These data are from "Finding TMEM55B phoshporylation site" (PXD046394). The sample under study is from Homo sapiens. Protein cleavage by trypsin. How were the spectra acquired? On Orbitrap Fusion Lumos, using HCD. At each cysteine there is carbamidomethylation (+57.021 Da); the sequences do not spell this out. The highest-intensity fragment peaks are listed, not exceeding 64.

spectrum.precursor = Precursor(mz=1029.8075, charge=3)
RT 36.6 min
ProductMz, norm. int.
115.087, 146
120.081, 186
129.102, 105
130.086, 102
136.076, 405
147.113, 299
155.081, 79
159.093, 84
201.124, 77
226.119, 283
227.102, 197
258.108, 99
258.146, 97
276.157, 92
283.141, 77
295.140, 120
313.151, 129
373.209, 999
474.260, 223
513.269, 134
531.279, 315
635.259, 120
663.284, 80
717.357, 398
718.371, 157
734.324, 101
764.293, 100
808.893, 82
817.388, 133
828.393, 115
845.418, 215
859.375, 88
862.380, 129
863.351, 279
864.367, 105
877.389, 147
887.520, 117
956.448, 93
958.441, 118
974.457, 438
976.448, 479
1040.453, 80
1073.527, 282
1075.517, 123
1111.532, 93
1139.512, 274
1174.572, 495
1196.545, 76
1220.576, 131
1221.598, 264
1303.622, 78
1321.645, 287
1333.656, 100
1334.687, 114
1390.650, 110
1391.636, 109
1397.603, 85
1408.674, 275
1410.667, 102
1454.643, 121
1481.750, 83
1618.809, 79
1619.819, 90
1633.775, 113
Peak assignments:
mz,ion
373.209,y3
1174.572,y10
976.448,b9
974.457,y8
136.076,Y immonium
717.357,y6
531.279,y5
147.113,y1
1321.645,y11
226.119,internal PQ
1073.527,y9
863.351,b8
1408.674,y12
1139.512,b10
474.260,y4
845.418,y7
227.102,internal PE
120.081,F immonium
513.269,y5-H2O
817.388,y14++
313.151,internal PQS
1075.517,b10-CH4SO
1454.643,b14
295.140,internal PQS-H2O
958.441,b9-H2O
828.393,y7-NH3
1633.775,y14
1390.650,y12-H2O
1391.636,y12-NH3
129.102,y1-H2O
130.086,y1-NH3
734.324,b7
258.108,internal EQ
258.146,y2-H2O
956.448,y8-H2O
276.157,y2
1397.603,b13
159.093,W immonium
808.893,y14-NH3++
663.284,b6
155.081,internal GP
1303.622,y11-H2O
283.141,internal GPQ
201.124,internal TV
1196.545,b11
Peptide: VPM[Oxidation]N[Deamidated]GFAELYGSNGPQSFTVEQWGTPEK
Confidence: probable
Also possible: none
Modified residues: oxidation on M3 and deamidation on N4 | Chemical formula: C138H199N33O46S | Calculated monoisotopic mass: 3086.3968 Da | Backbone bonds with an ion: 20 of 27 | Protein match: E3 ubiquitin-protein ligase NEDD4 (NEDD4, P46934) | Measured neutral mass: 3086.401 Da | Residues the ladder does not order: V1-F6, S12-N13, P15-Q16